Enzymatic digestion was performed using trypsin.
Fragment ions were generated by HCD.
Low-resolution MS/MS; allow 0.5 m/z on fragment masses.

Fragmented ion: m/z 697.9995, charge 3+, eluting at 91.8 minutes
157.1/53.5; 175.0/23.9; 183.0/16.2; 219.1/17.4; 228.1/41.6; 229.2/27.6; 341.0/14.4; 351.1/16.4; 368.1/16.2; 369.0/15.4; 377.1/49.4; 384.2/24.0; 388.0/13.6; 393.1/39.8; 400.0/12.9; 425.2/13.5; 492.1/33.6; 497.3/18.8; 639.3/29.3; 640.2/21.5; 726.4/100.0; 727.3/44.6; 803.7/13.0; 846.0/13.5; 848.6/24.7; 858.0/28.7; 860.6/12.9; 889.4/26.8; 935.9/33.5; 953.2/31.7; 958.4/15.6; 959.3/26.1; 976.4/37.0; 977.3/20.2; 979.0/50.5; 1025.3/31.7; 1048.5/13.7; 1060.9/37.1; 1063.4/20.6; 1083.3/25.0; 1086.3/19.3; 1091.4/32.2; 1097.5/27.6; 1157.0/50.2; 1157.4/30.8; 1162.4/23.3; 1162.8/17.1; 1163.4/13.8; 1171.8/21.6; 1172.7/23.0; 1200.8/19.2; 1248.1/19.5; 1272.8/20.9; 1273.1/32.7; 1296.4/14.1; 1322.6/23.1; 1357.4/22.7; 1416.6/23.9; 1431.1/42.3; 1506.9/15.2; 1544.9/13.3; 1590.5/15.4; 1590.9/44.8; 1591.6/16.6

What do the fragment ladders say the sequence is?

Precursor m/z 697.9995 at 3+ works out to 2090.977 Da neutral mass.

In the y series, reading runs from the C-terminus and begins at water plus a proton (19.018):
y1 175.0: +156.0 = R
y3 393.1: +218.1 = a gap that may be A + F, or A + M(+15.99), or M + S (this step gives no order)
y4 492.1: +99.0 = V
y5 639.3: +147.2 = F
y6 726.4: +87.1 = S
y7 889.4: +163.0 = Y
y8 976.4: +87.0 = S
y9 1091.4: +115.0 = D
y10 1162.4: +71.0 = A
y11 1322.6: +160.2 = C(+57.02)
Interval from the last y ion to the full peptide (MH+): 769.4 = an open gap

Series: b; read from: N-terminus; start: a proton (1.007):
b 157.1: +156.1 = a gap that may be R, or G + V (this step gives no order)
b 384.2: +227.1 = a gap that may be A + R, or K/Q + V, or L/I + N (this step gives no order)
b 497.3: +113.1 = L/I

Given the precursor mass, the b ion at 497.3 and the y ion at 1322.6 break bonds that are 273.1 apart: a gap that may be C(+57.02) + L/I, or S + W (this step gives no order)

Combined: <gap 156.1><gap 227.1>L<gap 273.1>C[Carbamidomethyl]ADSYSFV<gap 218.1>R. These steps give only the mass of each gap. L is written for L/I.

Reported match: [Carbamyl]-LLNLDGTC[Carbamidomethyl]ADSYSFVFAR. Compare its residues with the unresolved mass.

156.1 = [Carbamyl]-L (calculated 156.090)
227.1 = LN (calculated 227.127)
273.1 = DGT (calculated 273.096)
218.1 = FA (calculated 218.106)
Calculated mass 2090.973 Da; observed 2090.977 Da.

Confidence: 0.90
Explained peaks: {"b1": 157.1, "y1": 175.0, "y2-H2O": 228.1, "b3": 384.2, "y3": 393.1, "y4": 492.1, "b4": 497.3, "y5": 639.3, "y6": 726.4, "y15-H2O++": 846.0, "y7": 889.4, "y8-H2O": 958.4, "y8": 976.4, "y8 13C": 977.3, "y9": 1091.4, "y10": 1162.4, "y11": 1322.6}